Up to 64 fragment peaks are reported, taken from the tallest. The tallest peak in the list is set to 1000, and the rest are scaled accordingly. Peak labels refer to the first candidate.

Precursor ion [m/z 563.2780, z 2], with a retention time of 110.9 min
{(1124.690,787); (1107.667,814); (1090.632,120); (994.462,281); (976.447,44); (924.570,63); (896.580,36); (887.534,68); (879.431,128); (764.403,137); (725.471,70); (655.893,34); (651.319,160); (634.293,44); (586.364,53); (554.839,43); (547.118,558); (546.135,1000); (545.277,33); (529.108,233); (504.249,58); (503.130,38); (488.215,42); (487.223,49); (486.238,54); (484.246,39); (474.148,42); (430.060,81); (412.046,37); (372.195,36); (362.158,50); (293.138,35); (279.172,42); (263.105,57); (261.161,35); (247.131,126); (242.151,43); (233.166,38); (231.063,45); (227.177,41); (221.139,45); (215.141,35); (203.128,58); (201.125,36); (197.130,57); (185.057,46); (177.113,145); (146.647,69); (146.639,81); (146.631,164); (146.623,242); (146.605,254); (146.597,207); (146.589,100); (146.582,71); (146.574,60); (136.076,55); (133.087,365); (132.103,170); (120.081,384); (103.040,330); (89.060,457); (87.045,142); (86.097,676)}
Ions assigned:
132.103 y1
247.131 y2
362.158 y3
242.151 b2
504.249 b4
651.319 b5
764.403 b6
879.431 b7
994.462 b8
372.195 b3-NH3
486.238 b4-H2O
487.223 b4-NH3
634.293 b5-NH3
976.447 b8-H2O
86.097 imm L/I
120.081 imm F
ID: QLFDFIDDL (0.99)
PTMs: none
Formula: C53H76N10O17
Precursor error: +2.2 ppm
Explained intensity: 25%
Bond coverage: 6 of 8
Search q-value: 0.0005
Species: Homo sapiens
Observed mass: 1124.541 Da
Order not fixed by the main ion series: Q1-L2, F3-D4

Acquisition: The origin of the sample is Homo sapiens. Sample details: run type: fraction series; strain: SK-N-MC expressing HLA-A*02:01; material: cells; health: Ewing sarcoma; treatment: untreated; extract: HLA class I peptides (bb7.2 immunoprecipitation); fraction: 1. The peptides were analyzed without enzymatic digestion. The spectra were recorded on Orbitrap Fusion.